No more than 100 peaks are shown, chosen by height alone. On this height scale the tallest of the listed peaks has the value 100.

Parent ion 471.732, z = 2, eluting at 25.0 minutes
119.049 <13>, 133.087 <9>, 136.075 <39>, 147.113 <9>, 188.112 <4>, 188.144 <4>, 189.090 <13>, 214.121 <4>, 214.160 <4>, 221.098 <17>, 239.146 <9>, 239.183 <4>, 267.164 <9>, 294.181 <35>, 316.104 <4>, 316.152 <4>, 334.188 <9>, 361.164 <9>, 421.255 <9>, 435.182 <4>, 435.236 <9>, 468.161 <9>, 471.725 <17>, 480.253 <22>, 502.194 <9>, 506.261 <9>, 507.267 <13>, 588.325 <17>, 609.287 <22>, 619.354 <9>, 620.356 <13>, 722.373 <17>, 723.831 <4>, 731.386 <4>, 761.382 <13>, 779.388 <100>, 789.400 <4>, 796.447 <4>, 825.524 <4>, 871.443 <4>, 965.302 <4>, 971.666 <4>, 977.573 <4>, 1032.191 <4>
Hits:
- YGLEGEFK | 0.99
Mods: none; Intensity explained: 49%; Bond coverage: 6 of 7; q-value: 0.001; Protein: Xylose isomerase (LOC101511586, A0A1S2YP92); Location: 300-307; Taxon: Cicer arietinum; Neutral mass: 941.449 Da; Stretches of unproven order: G5-E6
Assignments: 779.39 (y7) | 136.08 (imm(Y)) | 294.18 (y2) | 480.25 (y4) | 609.29 (y5) | 722.37 (y6) | 761.38 (y7-H2O) | 147.11 (y1)

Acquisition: The sample was obtained from Cicer arietinum. Sample conditions: material: seed; extract: TiO2 phosphopeptide enrichment. Protease used: trypsin. The data come from TripleTOF 6600.